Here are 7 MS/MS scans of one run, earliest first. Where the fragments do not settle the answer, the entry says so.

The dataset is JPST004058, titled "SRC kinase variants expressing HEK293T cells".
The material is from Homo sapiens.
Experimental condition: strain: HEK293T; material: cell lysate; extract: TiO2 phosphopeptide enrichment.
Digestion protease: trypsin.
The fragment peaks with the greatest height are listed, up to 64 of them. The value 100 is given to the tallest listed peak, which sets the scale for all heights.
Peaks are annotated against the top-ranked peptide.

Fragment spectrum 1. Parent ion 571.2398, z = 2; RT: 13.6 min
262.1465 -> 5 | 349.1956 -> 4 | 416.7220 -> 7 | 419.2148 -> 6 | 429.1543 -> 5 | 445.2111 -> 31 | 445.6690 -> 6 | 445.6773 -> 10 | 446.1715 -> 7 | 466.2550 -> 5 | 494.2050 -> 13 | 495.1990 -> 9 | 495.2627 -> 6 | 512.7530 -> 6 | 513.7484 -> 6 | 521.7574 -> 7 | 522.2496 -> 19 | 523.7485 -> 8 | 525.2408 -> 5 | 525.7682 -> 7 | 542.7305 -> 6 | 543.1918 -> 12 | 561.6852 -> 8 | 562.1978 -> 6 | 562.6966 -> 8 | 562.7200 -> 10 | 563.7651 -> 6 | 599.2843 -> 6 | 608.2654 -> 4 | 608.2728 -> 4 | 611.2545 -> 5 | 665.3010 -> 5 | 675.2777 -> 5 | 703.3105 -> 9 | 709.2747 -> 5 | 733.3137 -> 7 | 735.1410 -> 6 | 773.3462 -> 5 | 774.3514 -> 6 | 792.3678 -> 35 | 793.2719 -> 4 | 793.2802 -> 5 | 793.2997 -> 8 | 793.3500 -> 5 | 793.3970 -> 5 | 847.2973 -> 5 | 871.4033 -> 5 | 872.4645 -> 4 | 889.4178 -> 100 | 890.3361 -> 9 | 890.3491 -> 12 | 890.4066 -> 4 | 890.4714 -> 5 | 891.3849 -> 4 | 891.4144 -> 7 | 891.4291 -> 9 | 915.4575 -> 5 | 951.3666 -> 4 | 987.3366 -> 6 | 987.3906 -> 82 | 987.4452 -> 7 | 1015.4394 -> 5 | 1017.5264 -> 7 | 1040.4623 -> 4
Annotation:
ion	m/z
y2	262.1465
y3	429.1543
y5	543.1918
y7	793.2802
y8	890.3361
y8^2	445.6773
y9	987.3906
y9^2	494.2050
y10^2	542.7305
b6	599.2843
y5-H3PO4	445.2111
y6-H3PO4	608.2728
y8-H3PO4	792.3678
y9-H3PO4	889.4178
parent-H3PO4^2	522.2496
parent-NH3^2	562.7200
Peptide call: GPPPSYGGS[+79.9663]SR - more likely than not, 65%; else GPPPSYGGSS[+79.9663]R - less likely, 30%
Too few site-determining ions to place the modification firmly.

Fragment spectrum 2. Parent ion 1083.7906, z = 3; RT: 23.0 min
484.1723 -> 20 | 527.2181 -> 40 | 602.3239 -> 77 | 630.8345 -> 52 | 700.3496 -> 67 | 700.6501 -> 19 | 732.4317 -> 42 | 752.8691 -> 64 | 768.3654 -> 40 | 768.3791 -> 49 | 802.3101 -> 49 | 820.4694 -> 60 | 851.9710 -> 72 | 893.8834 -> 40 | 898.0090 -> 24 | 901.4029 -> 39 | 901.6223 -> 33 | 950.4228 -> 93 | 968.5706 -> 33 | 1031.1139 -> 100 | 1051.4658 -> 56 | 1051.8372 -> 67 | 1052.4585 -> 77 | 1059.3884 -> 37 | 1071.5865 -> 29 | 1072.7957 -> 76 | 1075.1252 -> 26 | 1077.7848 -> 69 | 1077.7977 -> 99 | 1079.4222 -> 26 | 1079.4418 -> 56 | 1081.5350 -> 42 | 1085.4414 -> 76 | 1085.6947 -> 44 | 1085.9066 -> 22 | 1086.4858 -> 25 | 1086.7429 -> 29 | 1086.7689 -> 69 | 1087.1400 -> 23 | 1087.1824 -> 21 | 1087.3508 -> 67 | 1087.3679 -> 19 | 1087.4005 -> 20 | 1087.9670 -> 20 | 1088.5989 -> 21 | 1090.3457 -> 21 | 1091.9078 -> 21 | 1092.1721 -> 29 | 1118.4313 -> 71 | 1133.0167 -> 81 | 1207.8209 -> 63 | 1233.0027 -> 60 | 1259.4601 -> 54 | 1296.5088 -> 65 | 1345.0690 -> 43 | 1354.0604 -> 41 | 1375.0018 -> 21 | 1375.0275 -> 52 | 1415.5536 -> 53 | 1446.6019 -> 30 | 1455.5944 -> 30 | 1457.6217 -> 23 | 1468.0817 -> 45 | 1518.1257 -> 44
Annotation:
ion	m/z
y7	732.4317
y12^2	602.3239
y13^2	630.8345
y15^2	752.8691
y21^2	1118.4313
y24^2	1296.5088
b10	901.4029
b7-H2O	527.2181
b9-H2O	768.3654
parent-H2O^3	1077.7848
Peptide call: GTGSGGQLQDLDC[+57.0215]SS[+79.9663]SDDEGAAQNSTKPSATK - less likely, 15%; else GTGSGGQLQDLDC[+57.0215]S[+79.9663]SSDDEGAAQNSTKPSATK - less likely, 15%; else GTGSGGQLQDLDC[+57.0215]SSS[+79.9663]DDEGAAQNSTKPSATK - less likely, 15%; else GTGSGGQLQDLDC[+57.0215]SSSDDEGAAQNS[+79.9663]TKPSATK - less likely, 5%
Too few site-determining ions to place the modification firmly.

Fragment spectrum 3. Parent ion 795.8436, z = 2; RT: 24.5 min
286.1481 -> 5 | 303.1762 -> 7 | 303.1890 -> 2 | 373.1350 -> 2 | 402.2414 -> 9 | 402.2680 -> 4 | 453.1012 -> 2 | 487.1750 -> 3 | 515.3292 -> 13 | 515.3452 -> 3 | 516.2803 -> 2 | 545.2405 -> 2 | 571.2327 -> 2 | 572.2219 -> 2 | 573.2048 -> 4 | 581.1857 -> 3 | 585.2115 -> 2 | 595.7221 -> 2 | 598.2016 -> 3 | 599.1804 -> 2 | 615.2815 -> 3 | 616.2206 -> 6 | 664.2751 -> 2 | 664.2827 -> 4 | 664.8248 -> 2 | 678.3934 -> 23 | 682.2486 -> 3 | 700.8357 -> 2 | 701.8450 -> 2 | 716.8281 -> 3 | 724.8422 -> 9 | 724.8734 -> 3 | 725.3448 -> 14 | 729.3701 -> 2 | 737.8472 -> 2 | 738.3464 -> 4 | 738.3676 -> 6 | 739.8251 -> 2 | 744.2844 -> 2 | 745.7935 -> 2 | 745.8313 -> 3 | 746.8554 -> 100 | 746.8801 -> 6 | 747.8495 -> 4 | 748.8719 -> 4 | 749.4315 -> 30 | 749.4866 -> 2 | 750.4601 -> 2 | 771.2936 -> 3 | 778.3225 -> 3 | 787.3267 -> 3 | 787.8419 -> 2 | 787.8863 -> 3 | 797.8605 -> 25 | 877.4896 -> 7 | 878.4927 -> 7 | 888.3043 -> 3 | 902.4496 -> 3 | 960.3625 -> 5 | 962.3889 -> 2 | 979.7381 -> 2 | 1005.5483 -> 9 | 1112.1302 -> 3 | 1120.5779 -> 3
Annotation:
ion	m/z
y2	303.1762
y3	402.2414
y4	515.3292
y5	678.3934
y6	749.4315
y7	877.4896
y8	1005.5483
y9	1120.5779
y2-NH3	286.1481
b4-H3PO4	373.1350
b4-H2O	453.1012
b6-H3PO4	616.2206
b7-H3PO4	744.2844
parent-H3PO4^2	746.8554
parent-NH3^2	787.3267
y7 isotope	878.4927
Peptide call: TS[+79.9663]DSDQQAYLVQR - about even, 45%; else TSDS[+79.9663]DQQAYLVQR - about even, 40%; else T[+79.9663]SDSDQQAYLVQR - less likely, 15%
Too few site-determining ions to place the modification firmly.
Protein: Optineurin (OPTN, Q96CV9)
Protein positions: 525-537

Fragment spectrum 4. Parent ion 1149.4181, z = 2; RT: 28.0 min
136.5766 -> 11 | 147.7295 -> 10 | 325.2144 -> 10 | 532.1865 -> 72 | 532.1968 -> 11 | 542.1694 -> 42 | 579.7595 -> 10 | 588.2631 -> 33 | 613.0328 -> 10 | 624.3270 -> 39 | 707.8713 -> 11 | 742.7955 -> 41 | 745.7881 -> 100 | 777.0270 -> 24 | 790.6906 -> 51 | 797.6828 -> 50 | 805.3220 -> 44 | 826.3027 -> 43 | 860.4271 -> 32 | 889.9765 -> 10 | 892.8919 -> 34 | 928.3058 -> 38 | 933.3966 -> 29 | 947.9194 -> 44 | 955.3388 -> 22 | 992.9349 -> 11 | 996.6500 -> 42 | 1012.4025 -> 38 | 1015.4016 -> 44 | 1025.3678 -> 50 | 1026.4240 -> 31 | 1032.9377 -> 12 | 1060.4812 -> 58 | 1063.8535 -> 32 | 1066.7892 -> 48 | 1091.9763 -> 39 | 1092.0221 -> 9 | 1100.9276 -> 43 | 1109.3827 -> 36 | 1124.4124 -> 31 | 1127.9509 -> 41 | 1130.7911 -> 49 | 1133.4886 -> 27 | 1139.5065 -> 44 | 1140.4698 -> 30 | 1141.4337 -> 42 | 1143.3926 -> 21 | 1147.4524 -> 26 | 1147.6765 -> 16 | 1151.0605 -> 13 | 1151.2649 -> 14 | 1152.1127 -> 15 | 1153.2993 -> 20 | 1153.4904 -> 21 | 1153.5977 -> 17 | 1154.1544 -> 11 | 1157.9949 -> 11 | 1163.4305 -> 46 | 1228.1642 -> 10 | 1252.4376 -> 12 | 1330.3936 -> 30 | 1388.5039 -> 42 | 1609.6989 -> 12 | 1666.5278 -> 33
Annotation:
ion	m/z
y4	532.1865
y7	805.3220
y15^2	955.3388
b7	933.3966
b9	1163.4305
Peptide call: MEQPFYHDDSY[+79.9663]TATGY[+79.9663]GR - about even, 50%; else MEQPFYHDDS[+79.9663]YTATGY[+79.9663]GR - less likely, 35%; else MEQPFY[+79.9663]HDDSYTATGY[+79.9663]GR - less likely, 5%
Too few site-determining ions to place the modification firmly.
Protein: Transcription factor JunB (JUNB, P17275)
Protein positions: 5-22

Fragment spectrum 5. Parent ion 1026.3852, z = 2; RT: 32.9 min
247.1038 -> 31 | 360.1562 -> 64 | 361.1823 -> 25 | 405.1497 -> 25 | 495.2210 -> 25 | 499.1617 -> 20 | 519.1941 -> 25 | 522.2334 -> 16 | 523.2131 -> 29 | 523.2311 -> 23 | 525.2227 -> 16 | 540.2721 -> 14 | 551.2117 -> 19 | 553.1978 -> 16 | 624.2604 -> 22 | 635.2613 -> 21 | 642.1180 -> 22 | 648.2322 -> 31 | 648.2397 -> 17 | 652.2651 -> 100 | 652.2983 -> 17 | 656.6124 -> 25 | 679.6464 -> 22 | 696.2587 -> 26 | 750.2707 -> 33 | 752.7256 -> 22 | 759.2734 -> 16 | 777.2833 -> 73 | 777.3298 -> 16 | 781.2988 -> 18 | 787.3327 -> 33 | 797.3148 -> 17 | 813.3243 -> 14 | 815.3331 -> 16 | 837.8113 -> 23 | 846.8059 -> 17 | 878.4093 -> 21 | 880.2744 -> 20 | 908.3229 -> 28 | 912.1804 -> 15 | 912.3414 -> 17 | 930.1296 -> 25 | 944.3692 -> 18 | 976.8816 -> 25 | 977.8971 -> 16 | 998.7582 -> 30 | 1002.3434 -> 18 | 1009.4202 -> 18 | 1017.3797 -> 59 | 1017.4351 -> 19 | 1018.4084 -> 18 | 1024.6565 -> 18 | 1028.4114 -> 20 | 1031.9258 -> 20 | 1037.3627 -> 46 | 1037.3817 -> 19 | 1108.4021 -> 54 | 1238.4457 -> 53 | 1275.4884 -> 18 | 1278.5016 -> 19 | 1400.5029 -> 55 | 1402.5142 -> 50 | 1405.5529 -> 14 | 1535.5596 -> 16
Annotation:
ion	m/z
y3	519.1941
y4	648.2397
y5	777.2833
y6	908.3229
y7	1037.3627
y8	1108.4021
y10	1400.5029
y12^2	846.8059
b3	360.1562
b4	523.2131
b5	652.2651
b6	815.3331
b7	944.3692
b10	1275.4884
y5-H2O	759.2734
y12-H2O^2	837.8113
b6-H2O	797.3148
a6	787.3327
parent-H2O^2	1017.3797
int(MEYE)	553.1978
Peptide call: VMEYEYEAEMEETY[+79.9663]R - almost certain, 99%
Protein: YLP motif-containing protein 1 (YLPM1, P49750)
Protein positions: 1896-1910

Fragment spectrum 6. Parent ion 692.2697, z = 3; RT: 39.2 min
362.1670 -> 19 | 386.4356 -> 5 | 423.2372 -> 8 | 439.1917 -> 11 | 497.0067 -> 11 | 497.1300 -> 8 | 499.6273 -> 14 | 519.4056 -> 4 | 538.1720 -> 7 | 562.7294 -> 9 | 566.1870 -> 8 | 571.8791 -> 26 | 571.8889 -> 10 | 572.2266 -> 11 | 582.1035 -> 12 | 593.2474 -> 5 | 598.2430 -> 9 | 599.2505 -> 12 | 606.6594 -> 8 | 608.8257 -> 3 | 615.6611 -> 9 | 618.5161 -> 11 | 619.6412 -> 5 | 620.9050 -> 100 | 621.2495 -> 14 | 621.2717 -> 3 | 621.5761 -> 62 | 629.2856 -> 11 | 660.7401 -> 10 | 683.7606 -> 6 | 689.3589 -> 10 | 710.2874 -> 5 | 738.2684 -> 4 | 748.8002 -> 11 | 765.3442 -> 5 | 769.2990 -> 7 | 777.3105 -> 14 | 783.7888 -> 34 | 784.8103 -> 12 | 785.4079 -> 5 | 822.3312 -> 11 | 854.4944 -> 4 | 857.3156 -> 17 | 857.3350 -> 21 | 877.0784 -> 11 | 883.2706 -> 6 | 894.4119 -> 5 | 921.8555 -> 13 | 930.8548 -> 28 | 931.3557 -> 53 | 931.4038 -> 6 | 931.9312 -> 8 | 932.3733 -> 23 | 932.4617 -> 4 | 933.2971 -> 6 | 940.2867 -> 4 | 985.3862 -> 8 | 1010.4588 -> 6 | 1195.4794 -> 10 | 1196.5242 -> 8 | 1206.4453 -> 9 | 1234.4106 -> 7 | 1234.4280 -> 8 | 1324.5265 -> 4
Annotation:
ion	m/z
y5	765.3442
y8^2	562.7294
y9	1195.4794
y9^2	598.2430
y11^2	783.7888
y12^2	857.3156
y12^3	571.8791
y13^2	930.8548
y13^3	620.9050
b3	362.1670
y13-H2O^2	921.8555
y13^2 isotope	931.3557
Peptide call: DVFFY[+79.9663]QADDEHY[+79.9663]IPR - highly likely, 90%

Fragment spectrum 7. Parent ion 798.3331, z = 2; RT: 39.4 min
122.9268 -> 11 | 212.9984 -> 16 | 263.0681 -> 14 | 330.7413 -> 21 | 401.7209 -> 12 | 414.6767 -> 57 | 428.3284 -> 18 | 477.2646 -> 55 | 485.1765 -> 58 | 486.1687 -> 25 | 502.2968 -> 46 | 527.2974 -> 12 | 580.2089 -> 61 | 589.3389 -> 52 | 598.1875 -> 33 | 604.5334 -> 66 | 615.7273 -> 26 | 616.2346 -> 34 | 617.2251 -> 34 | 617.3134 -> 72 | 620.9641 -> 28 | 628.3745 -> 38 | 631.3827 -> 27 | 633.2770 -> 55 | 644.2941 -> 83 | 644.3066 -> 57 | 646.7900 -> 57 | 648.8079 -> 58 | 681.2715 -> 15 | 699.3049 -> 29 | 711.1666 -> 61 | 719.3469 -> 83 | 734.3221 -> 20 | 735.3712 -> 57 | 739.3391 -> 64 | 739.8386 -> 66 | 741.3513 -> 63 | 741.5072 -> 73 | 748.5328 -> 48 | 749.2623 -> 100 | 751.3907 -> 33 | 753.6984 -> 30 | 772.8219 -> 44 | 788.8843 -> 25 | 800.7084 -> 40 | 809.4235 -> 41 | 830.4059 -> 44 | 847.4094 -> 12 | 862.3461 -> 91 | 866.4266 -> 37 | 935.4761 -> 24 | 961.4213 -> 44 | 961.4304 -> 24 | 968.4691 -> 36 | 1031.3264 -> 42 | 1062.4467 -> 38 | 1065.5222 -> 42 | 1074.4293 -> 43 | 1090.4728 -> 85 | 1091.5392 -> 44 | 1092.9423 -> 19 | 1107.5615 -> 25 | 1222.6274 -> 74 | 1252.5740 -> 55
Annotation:
ion	m/z
y5	749.2623
y6	862.3461
y7	961.4213
y8	1090.4728
y10^2	646.7900
b7	734.3221
b8	847.4094
Peptide call: TDSTTEVIY[+79.9663]EAMR - highly likely, 90%
Protein: DCC-interacting protein 13-beta (APPL2, Q8NEU8)
Protein positions: 506-518